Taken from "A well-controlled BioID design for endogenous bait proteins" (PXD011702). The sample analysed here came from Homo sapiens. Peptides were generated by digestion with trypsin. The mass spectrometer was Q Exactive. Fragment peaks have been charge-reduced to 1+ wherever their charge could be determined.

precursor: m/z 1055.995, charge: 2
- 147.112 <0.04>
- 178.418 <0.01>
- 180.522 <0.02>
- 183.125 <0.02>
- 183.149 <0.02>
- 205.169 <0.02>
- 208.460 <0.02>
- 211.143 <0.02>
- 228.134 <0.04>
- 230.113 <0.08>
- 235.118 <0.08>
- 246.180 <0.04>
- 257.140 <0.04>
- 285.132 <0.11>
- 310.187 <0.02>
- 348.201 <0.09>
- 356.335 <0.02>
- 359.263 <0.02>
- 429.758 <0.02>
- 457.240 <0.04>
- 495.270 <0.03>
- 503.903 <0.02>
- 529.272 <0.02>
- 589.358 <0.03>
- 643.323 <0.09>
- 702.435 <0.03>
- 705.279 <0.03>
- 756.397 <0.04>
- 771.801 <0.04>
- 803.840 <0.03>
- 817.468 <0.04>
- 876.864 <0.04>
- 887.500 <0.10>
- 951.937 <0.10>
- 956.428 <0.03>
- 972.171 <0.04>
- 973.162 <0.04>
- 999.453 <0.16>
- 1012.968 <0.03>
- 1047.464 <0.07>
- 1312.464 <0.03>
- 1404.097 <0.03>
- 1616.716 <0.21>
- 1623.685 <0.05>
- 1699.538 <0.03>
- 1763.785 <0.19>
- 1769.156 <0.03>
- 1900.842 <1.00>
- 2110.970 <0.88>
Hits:
1. IPHFGYC(+119.00)DEIDLTELVK (likely)
Ions assigned:
147.112 → y1
183.149 → a2
211.143 → b2
235.118 → int. PH
246.180 → y2
257.140 → int. HF-CO
285.132 → int. HF
348.201 → b3
359.263 → y3
495.270 → b4
589.358 → y5
702.435 → y6
705.279 → b11²⁺
817.468 → y7
876.864 → b14²⁺
999.453 → y16²⁺
1047.464 → prec-NH3²⁺
1616.716 → y13
1623.685 → b13
1763.785 → y14
1900.842 → y15
2110.970 → prec